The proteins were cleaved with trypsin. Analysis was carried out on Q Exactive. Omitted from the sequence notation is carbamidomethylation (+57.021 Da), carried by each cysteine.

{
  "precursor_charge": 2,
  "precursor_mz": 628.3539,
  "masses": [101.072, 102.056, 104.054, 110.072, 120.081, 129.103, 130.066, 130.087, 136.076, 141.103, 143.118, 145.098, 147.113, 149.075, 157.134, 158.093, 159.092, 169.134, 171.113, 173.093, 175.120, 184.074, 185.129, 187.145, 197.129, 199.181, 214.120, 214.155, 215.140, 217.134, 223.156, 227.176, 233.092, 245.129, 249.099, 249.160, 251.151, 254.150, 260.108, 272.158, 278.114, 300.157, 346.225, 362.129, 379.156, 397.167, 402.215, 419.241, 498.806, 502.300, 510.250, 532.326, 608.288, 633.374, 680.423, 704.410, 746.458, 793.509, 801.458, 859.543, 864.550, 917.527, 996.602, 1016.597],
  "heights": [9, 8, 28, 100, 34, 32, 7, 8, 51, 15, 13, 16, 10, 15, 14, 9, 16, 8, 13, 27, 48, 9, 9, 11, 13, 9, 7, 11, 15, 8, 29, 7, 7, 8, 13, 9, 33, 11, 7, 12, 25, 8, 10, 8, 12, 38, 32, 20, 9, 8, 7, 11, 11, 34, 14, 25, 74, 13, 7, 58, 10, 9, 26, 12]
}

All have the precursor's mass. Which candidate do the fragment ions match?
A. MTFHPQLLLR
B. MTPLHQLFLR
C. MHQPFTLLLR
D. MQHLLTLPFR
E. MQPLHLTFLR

Select D (MQHLLTLPFR). b and y ions with a match: 2 for A, 2 for B, 3 for C, 11 for D and 4 for E.

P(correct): 99%
Peaks accounted for:
Imm-H: 110.072
y6: 746.458
y7: 859.543
y1: 175.120
b3: 397.167
Imm-F: 120.081
y5: 633.374
internal HL: 251.151
y3-NH3: 402.215
internal HL-CO: 223.156
Imm-M: 104.054
y8: 996.602
y3: 419.241
internal LT: 215.140
internal LT-H2O: 197.129
b3-H2O: 379.156
y4: 532.326
internal LT-CO: 187.145
internal LL-CO: 199.181
y8 2+: 498.806
Imm-Q: 101.072
y1-NH3: 158.093
internal PF-CO: 217.134
internal PF: 245.129
b2: 260.108
internal LL: 227.176
b4: 510.250